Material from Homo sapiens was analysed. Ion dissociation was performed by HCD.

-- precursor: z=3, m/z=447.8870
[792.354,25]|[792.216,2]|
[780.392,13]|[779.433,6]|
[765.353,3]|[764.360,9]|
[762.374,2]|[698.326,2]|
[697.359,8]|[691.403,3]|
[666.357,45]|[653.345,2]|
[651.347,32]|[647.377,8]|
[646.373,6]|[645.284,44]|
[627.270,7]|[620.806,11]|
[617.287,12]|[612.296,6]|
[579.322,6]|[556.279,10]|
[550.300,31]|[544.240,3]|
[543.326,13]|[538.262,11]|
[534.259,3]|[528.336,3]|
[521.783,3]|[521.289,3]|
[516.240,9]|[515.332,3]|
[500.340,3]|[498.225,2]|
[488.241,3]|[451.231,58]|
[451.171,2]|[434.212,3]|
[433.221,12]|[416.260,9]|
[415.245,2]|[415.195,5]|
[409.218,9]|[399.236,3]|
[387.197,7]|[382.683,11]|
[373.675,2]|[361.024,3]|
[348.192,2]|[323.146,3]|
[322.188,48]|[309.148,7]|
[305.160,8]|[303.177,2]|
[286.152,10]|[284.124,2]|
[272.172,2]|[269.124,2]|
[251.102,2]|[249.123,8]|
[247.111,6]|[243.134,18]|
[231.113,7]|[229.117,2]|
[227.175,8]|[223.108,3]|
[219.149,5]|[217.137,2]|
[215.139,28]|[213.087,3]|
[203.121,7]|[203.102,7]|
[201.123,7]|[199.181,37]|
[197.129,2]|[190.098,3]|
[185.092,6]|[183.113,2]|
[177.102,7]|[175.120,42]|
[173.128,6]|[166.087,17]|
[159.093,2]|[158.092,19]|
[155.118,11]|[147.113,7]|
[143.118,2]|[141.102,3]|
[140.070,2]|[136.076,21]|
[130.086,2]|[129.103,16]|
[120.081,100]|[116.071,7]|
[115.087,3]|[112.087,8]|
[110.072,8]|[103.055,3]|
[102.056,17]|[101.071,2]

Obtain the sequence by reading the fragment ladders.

A precursor at m/z 447.8870 with charge 3+ means a neutral mass of 1340.639 Da.

y ions: C-terminus first, starting mass water plus a proton (19.018):
y1 175.120: +156.102 = R
y2 322.188: +147.068 = F
y3 451.231: +129.043 = E
y4 550.300: +99.069 = V
y5 697.359: +147.059 = F
Going from the last y ion to the whole peptide (MH+): 644.29 = a gap that this step does not resolve

b series read N-terminus first; origin at a proton (1.007):
b ion 387.197: +386.190 = a gap that this step does not resolve
b ion 516.240: +129.043 = E
b ion 645.284: +129.044 = possibly E
b ion 792.354: +147.070 = F

The steps fix [386.190 Da]E[129.044 Da]FVEFR, where a mass stands for residues that they leave open.

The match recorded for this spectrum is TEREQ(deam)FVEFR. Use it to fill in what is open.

386.190 Da is TER, whose residues add up to 386.191.
129.044 Da is Q(deam), whose residues add up to 129.043.
The whole peptide comes to 1340.636 Da, against 1340.639 measured.

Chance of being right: 99%
Peaks accounted for:
immonium E	102.056
immonium R-NH3	112.087
immonium F	120.081
y1-NH3	158.092
y1	175.120
int VE-CO	201.123
a2	203.102
b2-H2O	213.087
int VE	229.117
int ER	286.152
y2-NH3	305.160
y2	322.188
b5(2+)	323.146
b3	387.197
int ERE	415.195
y3-H2O	433.221
y3	451.231
b4-H2O	498.225
b4	516.240
int EREQ(deam)	544.240
y4	550.300
y8(2+)	556.279
y9-NH3(2+)	612.296
a5	617.287
y9(2+)	620.806
b5-H2O	627.270
b5	645.284
y5	697.359
a6	764.360
b6	792.354